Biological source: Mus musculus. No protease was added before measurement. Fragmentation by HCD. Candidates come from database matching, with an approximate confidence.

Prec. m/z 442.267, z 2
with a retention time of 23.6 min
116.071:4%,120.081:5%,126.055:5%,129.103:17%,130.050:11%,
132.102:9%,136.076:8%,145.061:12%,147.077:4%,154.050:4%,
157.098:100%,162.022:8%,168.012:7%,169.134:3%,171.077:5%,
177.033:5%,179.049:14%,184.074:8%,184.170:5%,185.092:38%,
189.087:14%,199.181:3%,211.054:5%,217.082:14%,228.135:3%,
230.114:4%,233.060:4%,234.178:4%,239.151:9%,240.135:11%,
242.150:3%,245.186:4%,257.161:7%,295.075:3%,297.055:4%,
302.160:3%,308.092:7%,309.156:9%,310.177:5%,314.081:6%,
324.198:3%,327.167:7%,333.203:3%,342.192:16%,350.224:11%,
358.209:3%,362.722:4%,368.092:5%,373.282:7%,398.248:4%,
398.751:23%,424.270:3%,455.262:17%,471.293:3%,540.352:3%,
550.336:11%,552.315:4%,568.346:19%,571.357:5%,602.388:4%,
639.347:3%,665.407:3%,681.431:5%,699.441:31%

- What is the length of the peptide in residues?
  The peptide is 8 residues long.

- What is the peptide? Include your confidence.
  SPPTQKLL
Estimated probability: 0.99

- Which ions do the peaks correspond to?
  {"132.102": "y1+", "157.098": "a2+", "185.092": "b2+", "245.186": "y2+", "309.156": "int. PTQ-H2O", "327.167": "int. PTQ", "350.224": "y6++", "358.209": "int. TQK", "373.282": "y3+", "398.751": "y7++", "455.262": "int. PTQK", "471.293": "int. TQKL", "552.315": "int. PPTQK", "568.346": "int. PTQKL", "602.388": "y5+", "639.347": "b6+", "681.431": "y6-H2O+", "699.441": "y6+"}

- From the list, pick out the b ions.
  b2 and b6.

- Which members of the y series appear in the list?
  y1, y2, y3, y5, y6 and y7.